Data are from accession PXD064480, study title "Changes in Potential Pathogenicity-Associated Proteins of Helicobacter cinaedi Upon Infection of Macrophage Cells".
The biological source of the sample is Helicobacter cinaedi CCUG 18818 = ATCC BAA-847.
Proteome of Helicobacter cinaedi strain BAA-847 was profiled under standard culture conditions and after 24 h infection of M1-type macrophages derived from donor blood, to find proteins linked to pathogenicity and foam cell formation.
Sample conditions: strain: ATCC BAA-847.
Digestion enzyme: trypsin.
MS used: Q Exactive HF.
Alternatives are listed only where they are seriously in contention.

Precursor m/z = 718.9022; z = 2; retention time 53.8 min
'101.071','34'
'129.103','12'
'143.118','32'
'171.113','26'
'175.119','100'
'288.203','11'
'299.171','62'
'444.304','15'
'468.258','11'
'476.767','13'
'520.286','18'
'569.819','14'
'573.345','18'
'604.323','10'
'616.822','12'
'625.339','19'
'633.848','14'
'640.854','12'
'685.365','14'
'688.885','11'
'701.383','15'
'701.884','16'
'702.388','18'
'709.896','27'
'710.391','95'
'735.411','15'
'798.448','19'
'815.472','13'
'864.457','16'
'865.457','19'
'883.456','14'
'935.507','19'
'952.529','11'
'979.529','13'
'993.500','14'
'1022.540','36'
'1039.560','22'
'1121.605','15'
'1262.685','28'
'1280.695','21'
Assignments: y1 +R at 175.119, y3 +LR at 444.304, y4 +E at 573.345, y5 +E at 702.388, y6 +L at 815.472, y7 +H at 952.529, y7^2 at 476.767, y8 +S at 1039.560, y8^2 at 520.286, y9^2 +V at 569.819, y10^2 +Q at 633.848, b2 +GL at 171.113, b3 +Q at 299.171, b7 at 735.411, b8 +E at 864.457, b9 +E at 993.500, b11 +LR at 1262.685, y5-17 at 685.365, y6-17 at 798.448, y7-17 at 935.507, y7-17^2 at 468.258, y8-17 at 1022.540, y9-17 at 1121.605, y10-17^2 at 625.339, b6-18 at 604.323, a2 at 143.118, precursor-18^2 at 709.896, precursor-17^2 at 710.391, immonium Q at 101.071
Possible sequences: {"GLQVSHLEELRR": "secure"}
Modified residues: none
Theoretical neutral mass: 1435.7896 Da
Share of listed intensity explained: 83%
Bond coverage: 9 of 11
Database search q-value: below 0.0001
Protein match: Large ribosomal subunit protein uL10 (rplJ, A0AAI8MNP3)
Protein positions: 30-41
Species: Helicobacter cinaedi